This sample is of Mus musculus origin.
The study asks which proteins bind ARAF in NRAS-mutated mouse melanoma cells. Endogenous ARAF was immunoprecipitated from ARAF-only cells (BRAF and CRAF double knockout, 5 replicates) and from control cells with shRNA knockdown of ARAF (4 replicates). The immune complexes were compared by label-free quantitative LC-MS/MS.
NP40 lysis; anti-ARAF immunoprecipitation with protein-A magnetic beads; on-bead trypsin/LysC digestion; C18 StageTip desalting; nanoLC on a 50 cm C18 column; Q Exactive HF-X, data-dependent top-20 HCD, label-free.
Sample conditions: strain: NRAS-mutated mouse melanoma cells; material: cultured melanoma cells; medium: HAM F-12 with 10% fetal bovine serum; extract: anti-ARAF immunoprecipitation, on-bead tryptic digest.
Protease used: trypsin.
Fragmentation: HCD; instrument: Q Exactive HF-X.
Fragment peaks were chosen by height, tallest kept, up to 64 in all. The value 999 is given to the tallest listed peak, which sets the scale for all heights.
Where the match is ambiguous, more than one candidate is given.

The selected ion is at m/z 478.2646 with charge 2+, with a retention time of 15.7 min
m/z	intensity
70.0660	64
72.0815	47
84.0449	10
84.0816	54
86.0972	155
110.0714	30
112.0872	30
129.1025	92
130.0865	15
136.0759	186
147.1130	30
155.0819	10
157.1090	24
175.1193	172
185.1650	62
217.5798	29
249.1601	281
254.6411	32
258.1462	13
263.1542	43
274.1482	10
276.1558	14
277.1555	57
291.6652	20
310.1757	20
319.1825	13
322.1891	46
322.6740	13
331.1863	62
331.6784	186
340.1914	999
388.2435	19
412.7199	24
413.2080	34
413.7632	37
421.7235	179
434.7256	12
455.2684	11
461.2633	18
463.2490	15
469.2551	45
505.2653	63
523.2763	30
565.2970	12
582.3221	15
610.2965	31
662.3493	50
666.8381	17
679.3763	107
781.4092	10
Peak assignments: 70.0660 = P immonium; 86.0972 = L/I immonium; 110.0714 = H immonium; 112.0872 = R-NH3 immonium; 136.0759 = Y immonium; 155.0819 = internal-PG; 157.1090 = y1-H2O; 175.1193 = y1; 249.1601 = a2; 254.6411 = y4-NH3^2+; 263.1542 = y4^2+; 277.1555 = b2; 291.6652 = y5^2+; 331.6784 = y6-NH3^2+; 340.1914 = y6^2+; 388.2435 = y3; 413.2080 = y7-NH3^2+; 421.7235 = y7^2+; 469.2551 = prec-H2O^2+; 505.2653 = internal-PGHGR; 565.2970 = y5-NH3; 582.3221 = y5; 662.3493 = y6-NH3; 679.3763 = y6; 781.4092 = b7
Proposed sequence: IYPGHGRR
Conf.: 0.99
Next best: nothing close
PTMs: none | Mass error: -0.1 ppm | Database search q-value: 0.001 | Precursor neutral mass: 954.515 Da | Order not shown by the fragments: G6-R7